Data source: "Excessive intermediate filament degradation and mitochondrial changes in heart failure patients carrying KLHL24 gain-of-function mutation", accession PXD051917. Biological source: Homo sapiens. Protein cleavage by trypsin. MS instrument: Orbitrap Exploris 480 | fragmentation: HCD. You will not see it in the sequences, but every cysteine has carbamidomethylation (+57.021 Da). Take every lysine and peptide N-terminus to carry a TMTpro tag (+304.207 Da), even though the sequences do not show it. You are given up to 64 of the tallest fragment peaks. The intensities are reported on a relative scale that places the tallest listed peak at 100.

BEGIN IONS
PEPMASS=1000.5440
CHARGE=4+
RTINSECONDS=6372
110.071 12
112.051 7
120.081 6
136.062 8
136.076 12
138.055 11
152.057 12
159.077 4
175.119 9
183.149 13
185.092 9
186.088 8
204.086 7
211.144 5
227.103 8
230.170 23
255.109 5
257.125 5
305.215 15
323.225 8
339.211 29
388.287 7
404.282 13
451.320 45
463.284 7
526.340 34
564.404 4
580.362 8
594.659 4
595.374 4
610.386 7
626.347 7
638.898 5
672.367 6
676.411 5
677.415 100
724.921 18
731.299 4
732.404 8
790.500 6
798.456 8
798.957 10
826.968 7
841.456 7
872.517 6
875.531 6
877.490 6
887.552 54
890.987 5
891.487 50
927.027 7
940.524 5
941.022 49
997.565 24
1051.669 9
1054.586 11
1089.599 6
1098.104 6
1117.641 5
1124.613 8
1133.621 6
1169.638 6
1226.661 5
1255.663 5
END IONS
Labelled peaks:
677.42: y3+
887.55: y5+
891.49: b13++
941.02: b14++
451.32: y1+
526.34: b5++
339.21: y3++
997.57: b15++
724.92: b10++
305.22: intact tag
404.28: b1+
183.15: int(PL-CO)
1054.59: b16++
798.96: b11++ M+1
1051.67: b5+
186.09: int(AN)
1124.61: b18-H2O++
580.36: y2+
227.10: int(EP)
798.46: b11++
826.97: b12++
610.39: b7++
1098.10: b17++
120.08: imm. F
790.50: y4+
1133.62: b18++
638.90: b8++
211.14: int(PL)
1117.64: y7+
257.13: int(AAN)
159.08: int(GT)
Proposed sequence: VGGTKPAGGDFGEVLNSAANASATTTEPLPEK
Estimated probability: 99%
PTMs: only the fixed ones
Theoretical neutral mass: 3998.1418 Da
Matched intensity: 70%
Backbone bonds with an ion: 19 of 31
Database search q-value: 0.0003
From protein: Tumor protein D52 (TPD52, P55327)
Organism: Homo sapiens